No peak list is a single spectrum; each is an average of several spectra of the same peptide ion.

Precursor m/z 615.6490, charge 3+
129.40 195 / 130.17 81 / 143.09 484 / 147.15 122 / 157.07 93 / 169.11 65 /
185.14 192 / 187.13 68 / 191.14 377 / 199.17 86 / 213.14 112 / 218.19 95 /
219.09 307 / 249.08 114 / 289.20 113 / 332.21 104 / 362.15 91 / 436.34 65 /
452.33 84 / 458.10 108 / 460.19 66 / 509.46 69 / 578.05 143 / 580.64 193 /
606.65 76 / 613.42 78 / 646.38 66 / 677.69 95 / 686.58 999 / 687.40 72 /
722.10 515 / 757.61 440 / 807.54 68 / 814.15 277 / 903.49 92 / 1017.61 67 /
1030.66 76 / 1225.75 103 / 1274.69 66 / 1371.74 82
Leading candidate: SMLAAPDENNRPLFAAK 99%
Modifications: none | Molecular formula: C80H129N23O25S | Calculated mass: 1843.9251 Da | Explained intensity: 61% | Bond coverage: 12 of 16
Marked peaks:
m/z 147.15: y1
m/z 191.14: a2
m/z 218.19: y2
m/z 219.09: b2
m/z 289.20: y3
m/z 332.21: b3
m/z 436.34: y4
m/z 458.10: y12^3
m/z 580.64: y10^2
m/z 646.38: y6
m/z 686.58: y12^2
m/z 722.10: y13^2
m/z 757.61: y14^2
m/z 814.15: y15^2
m/z 1030.66: y9
m/z 1274.69: y11
m/z 1371.74: y12

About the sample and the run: The sample originates from Zea mays. How were the ions fragmented? By HCD. The fragment scans are low resolution (about ±0.5 m/z).